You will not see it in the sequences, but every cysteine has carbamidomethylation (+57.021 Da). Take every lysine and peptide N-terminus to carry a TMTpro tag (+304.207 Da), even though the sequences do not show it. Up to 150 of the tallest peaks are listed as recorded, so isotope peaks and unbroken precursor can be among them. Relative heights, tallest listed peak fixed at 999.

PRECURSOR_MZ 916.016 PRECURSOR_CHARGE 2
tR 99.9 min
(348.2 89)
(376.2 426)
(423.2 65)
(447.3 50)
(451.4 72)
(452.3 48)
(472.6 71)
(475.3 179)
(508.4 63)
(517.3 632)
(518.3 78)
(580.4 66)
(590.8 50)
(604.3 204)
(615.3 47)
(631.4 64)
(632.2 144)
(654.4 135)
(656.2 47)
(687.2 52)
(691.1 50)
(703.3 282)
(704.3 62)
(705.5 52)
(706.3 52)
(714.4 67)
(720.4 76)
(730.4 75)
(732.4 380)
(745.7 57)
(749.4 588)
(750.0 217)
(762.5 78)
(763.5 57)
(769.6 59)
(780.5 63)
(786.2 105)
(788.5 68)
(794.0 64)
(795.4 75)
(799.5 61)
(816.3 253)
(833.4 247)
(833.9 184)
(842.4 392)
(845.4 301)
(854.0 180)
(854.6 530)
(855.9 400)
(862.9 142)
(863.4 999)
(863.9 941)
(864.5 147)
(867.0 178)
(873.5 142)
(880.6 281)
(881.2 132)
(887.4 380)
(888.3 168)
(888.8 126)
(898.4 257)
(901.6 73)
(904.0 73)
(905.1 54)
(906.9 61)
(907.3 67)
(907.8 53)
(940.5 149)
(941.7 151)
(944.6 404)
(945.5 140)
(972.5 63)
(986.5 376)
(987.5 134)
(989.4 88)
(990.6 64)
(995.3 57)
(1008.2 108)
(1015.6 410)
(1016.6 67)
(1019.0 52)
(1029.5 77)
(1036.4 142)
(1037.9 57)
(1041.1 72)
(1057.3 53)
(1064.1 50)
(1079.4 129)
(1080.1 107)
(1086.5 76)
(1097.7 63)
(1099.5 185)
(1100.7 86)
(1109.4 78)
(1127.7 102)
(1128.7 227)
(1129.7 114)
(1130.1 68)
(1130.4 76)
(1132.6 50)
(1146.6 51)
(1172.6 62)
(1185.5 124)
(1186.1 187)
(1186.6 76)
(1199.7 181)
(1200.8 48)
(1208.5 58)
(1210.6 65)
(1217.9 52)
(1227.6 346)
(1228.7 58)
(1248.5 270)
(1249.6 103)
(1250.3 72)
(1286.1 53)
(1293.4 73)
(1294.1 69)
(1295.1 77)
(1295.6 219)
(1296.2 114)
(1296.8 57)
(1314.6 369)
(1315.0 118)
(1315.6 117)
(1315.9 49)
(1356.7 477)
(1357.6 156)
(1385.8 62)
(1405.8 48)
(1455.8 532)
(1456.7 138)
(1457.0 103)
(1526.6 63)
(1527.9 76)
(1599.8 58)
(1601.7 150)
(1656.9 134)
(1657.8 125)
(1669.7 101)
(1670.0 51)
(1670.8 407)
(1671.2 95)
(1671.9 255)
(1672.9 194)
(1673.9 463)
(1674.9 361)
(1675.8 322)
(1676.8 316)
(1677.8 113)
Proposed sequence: AVEQLVALADAAAER (99%)
Modified residues: only the fixed ones | Theoretical neutral mass: 1830.0172 Da | Share of listed intensity explained: 36% | Bond coverage: 13 of 14 | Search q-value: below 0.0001 | Protein's organism: Streptomyces formicae
Peak assignments: y5 at 517.3, y6 at 632.2, y7 at 703.3, y8 at 816.3, y9 at 887.4, y10 at 986.5, y11 at 1099.5, y12 at 1227.6, y13 at 1356.7, y14 at 1455.8, b1 at 376.2, b2 at 475.3, b3 at 604.3, b4 at 732.4, b5 at 845.4, b6 at 944.6, b7 at 1015.6, b8 at 1128.7, b9 at 1199.7, b10 at 1314.6, b11 at 1385.8, b13 at 1527.9, b14 at 1656.9, y6-NH3 at 615.3, y12-NH3 at 1210.6, b4-H2O at 714.4, a1 at 348.2, a2 at 447.3, y5 iso1 at 518.3, y9 iso1 at 888.3, b6 iso1 at 945.5, y10 iso1 at 987.5, b7 iso1 at 1016.6, y11 iso1 at 1100.7, b8 iso1 at 1129.7, b9 iso1 at 1200.8, y12 iso1 at 1228.7, y13 iso1 at 1357.6, y14 iso1 at 1456.7, b14 iso1 at 1657.8

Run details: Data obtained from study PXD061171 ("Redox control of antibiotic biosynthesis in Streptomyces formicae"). The sample was prepared from Streptomyces formicae. Proteolysis was carried out with trypsin. Fragmentation: CID; instrument: Orbitrap Eclipse. MS2 resolution: low (0.5 m/z tolerance).